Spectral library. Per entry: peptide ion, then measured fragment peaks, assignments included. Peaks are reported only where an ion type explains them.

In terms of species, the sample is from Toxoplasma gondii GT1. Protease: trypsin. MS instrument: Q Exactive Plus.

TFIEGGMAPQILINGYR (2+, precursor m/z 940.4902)
-----
1518.77 | 26% [y14+]
1389.72 | 35% [y13+]
1332.70 | 14% [y12+]
1275.68 | 15% [y11+]
1144.64 | 40% [y10+]
1073.61 | 100% [y9+]
1056.59 | 4% [y9-NH3+]
848.50 | 5% [y7+]
789.36 | 5% [b8-H2O+]
735.41 | 19% [y6+]
622.33 | 12% [y5+]
587.28 | 3% [b6-H2O+]
509.24 | 18% [y4+]
395.20 | 9% [y3+]
362.21 | 11% [b3+]
339.20 | 3% [internal-PQI]
249.12 | 54% [b2+]
243.13 | 5% [internal-IE]
226.12 | 4% [internal-PQ]
221.13 | 40% [a2+]
215.14 | 3% [internal-IE-CO]
175.12 | 5% [y1+]
-----
How sure: 0.99

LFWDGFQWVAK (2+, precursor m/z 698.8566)
-----
1136.55 | 33% [y9+]
950.47 | 40% [y8+]
835.44 | 29% [y7+]
778.42 | 3% [y6+]
631.35 | 4% [y5+]
519.24 | 5% [internal-GFQW]
503.29 | 19% [y4+]
359.14 | 4% [internal-WDG]
334.15 | 3% [internal-FW]
317.22 | 5% [y3+]
306.16 | 9% [internal-FW-CO]
302.11 | 3% [internal-WD]
261.16 | 19% [b2+]
233.16 | 89% [a2+]
218.15 | 20% [y2+]
205.10 | 4% [internal-GF]
201.12 | 19% [y2-NH3+]
159.09 | 77% [immonium W]
147.11 | 15% [y1+]
130.09 | 5% [y1-NH3+]
129.10 | 15% [y1-H2O+]
120.08 | 100% [immonium F]
101.07 | 3% [immonium Q]
-----
How sure: 0.99